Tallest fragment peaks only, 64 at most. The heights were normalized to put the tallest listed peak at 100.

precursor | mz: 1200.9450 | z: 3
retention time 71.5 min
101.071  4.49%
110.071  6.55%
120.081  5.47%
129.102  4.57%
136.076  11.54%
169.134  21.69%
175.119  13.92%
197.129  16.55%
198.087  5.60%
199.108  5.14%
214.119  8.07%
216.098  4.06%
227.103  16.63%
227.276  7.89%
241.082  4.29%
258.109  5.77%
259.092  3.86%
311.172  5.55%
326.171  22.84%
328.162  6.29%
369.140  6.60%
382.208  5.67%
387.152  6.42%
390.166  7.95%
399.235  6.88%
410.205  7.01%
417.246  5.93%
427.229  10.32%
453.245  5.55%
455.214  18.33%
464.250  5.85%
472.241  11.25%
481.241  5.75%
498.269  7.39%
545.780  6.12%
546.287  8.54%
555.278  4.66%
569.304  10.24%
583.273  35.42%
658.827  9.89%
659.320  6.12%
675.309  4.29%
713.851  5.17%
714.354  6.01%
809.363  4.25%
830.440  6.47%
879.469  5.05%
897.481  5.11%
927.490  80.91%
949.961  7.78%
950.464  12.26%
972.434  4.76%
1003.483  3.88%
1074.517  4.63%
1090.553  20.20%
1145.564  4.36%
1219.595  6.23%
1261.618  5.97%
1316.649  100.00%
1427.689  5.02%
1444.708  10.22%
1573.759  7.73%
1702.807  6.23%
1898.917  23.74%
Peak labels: y1 +R (175.12), y3 +LE (417.25), y4 +E (546.29), y7 +GNL (830.44), y8 +P (927.49), y8++ (464.25), y9 +Y (1090.55), y9++ (545.78), y10 +E (1219.60), y11 +P (1316.65), y11++ (658.83), y12 +Q (1444.71), y13 +E (1573.76), y14 +E (1702.81), y16 +PV (1898.92), y16++ (949.96), b3 +GGV (214.12), b4 +N (328.16), b5 +V (427.23), b6 +A (498.27), b7 +A (569.30), b11 (897.48), b14 +SNY (1261.62), y3-H2O (399.24), y12-NH3 (1427.69), y12-H2O++ (713.85), b5-NH3 (410.21), b6-NH3 (481.24), b11-H2O (879.47), internal PV-CO (169.13), internal PV (197.13), internal NT-H2O (198.09), internal PE-CO (199.11), internal NT (216.10), internal PE (227.10), internal EE-H2O (241.08), internal EQ (258.11), internal EE (259.09), internal PVE (326.17), internal EEQ-H2O (369.14), internal PGNL (382.21), internal EEQ (387.15), internal PEY (390.17), internal PVEE (455.21), internal PVEEQ (583.27), immonium Q (101.07), immonium Y (136.08), y12-H2O++ iso1 (714.35), y16++ iso1 (950.46)
Matches: {"GGVNVAAGTGISNYINTIPVEEQPEYPGNLELER": 0.90}
PTMs: none
Chemical formula: C157H246N42O55
Cleavages seen: 19 of 33
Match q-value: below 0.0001
Measured neutral mass: 3599.813 Da
Residues whose order the peaks leave open: G1-V3, G8-I11, S12-Y14, I15-I18, P19-V20, G28-L30, L32-E33

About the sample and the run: Enzymatic digestion was performed using trypsin. Note that fragmentation was by HCD.